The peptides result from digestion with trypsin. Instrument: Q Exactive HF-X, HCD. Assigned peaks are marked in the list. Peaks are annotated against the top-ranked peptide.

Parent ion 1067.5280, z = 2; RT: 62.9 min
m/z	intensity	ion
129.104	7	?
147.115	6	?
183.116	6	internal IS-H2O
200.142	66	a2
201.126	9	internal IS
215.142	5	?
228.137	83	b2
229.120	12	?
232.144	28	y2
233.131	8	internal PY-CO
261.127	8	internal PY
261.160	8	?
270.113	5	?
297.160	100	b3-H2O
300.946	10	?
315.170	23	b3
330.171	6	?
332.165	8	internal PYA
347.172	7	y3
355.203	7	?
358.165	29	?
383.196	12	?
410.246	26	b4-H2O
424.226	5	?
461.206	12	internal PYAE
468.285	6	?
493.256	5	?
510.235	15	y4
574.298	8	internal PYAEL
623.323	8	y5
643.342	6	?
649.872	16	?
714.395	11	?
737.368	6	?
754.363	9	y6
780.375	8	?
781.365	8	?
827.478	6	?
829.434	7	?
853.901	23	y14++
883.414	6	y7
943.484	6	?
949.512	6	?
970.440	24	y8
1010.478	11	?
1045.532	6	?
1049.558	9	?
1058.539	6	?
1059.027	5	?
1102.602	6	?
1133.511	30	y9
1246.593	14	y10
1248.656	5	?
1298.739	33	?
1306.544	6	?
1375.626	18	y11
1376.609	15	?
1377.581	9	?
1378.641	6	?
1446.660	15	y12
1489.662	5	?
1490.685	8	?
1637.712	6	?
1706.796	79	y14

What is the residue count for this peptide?
Length: 18 residues.

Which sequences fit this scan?
1. NISLPYAELYSEMIYDGR: 99%

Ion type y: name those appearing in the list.
y2, y3, y4, y5, y6, y7, y8, y9, y10, y11, y12 and y14.